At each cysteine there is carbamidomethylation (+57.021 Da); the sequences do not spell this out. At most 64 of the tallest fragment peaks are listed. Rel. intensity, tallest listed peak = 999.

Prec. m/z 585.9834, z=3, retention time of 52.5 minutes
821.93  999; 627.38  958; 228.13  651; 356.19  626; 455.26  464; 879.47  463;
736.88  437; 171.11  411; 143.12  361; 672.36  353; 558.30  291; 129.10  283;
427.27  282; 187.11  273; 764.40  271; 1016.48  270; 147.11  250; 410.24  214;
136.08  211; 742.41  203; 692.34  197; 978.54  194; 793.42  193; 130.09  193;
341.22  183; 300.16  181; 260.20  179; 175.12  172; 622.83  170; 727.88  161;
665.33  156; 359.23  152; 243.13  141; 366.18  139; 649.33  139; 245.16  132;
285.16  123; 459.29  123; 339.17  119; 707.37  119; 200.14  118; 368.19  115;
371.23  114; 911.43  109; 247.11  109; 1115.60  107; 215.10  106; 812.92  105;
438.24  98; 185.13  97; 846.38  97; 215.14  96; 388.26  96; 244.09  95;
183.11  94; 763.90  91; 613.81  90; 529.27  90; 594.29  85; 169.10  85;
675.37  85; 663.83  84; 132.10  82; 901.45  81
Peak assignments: 147.11 [y1]; 260.20 [y2]; 388.26 [y3]; 459.29 [y4]; 627.38 [y6]; 742.41 [y7]; 879.47 [y8]; 978.54 [y9]; 1115.60 [y10]; 558.30 [y10²⁺]; 622.83 [y11²⁺]; 672.36 [y12²⁺]; 736.88 [y13²⁺]; 793.42 [y14²⁺]; 821.93 [y15²⁺]; 171.11 [b2]; 613.81 [b11²⁺]; 649.33 [b12²⁺]; 129.10 [y1-H2O]; 130.09 [y1-NH3]; 371.23 [y3-NH3]; 727.88 [y13-H2O²⁺]; 812.92 [y15-H2O²⁺]; 143.12 [a2]; 169.10 [internal PA]; 215.14 [internal LE-CO]; 243.13 [internal LE]; 300.16 [internal GLE]; 366.18 [internal VEH]; 368.19 [internal PAAQ]
What it could be:
* IGLEVEHVHDPAAQLK - firm, 99%
PTMs: none | Molecular formula: C78H126N22O24 | Bonds covered: 15 of 15 | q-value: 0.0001 | Neutral mass: 1754.928 Da | Residues whose order the peaks leave open: none

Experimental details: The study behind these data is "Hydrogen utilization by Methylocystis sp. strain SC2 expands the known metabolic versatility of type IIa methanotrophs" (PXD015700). Sample source (organism): Methylocystis hydrogenophila. Sample details: strain: SC2; material: cells. Protease: trypsin. Recorded on Q Exactive.